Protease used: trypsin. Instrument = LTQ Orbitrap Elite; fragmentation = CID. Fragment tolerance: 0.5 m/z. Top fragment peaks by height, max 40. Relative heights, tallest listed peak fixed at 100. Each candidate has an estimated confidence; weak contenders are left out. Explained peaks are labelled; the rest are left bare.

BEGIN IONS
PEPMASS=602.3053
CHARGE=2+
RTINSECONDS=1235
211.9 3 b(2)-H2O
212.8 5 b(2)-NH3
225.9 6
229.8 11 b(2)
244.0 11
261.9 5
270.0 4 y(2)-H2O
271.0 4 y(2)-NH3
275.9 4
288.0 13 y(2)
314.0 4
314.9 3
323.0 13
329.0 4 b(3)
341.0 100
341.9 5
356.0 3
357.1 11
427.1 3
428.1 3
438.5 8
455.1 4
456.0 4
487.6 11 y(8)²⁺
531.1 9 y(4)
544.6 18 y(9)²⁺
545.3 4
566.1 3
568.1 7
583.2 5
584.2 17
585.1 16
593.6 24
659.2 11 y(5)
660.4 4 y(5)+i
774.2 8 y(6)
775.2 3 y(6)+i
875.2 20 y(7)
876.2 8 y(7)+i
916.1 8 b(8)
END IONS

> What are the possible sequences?
DNVTDKNELR [99%]

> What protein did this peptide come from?
Asparagine synthetase B [glutamine-hydrolyzing] (asnB, P22106), residues 204 to 213.

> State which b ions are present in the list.
b2, b3 and b8.